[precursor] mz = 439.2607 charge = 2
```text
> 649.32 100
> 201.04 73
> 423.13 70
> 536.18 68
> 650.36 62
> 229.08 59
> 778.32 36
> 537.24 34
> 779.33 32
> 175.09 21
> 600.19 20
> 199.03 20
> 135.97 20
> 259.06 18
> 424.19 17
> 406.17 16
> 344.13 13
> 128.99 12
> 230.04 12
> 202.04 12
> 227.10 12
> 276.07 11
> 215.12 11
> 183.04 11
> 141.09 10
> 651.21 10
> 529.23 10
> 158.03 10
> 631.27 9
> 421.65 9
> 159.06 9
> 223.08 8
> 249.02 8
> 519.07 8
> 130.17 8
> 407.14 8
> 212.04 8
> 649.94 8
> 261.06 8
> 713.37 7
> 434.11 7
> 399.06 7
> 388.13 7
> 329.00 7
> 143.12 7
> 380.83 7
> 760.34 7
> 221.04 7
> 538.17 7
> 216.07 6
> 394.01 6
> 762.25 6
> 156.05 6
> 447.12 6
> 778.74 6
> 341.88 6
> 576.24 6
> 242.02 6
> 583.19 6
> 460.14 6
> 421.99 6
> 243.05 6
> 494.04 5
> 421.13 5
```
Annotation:
158.03 y1-NH3
175.09 y1
201.04 a2
229.08 b2
259.06 y2-NH3
276.07 y2
406.17 y3-NH3
423.13 y3
424.19 y3 13C
536.18 y4
631.27 y5-H2O
649.32 y5
760.34 y6-H2O
778.32 y6
Peptide matches:
* VELIFTR: 99%
Elemental formula: C41H68N10O11
Calculated mass: 876.5069 Da
Precursor mass error: -0.1 ppm
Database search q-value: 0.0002
Neutral mass: 876.507 Da
Residues whose order the peaks leave open: none

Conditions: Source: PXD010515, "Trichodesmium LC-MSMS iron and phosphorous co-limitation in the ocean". Taxonomy: Trichodesmium erythraeum IMS101. Sample conditions: strain: IMS101. Proteins were cut into peptides with trypsin. For these measurements the instrument was Orbitrap Fusion. Fragment m/z values are accurate only to about 0.5.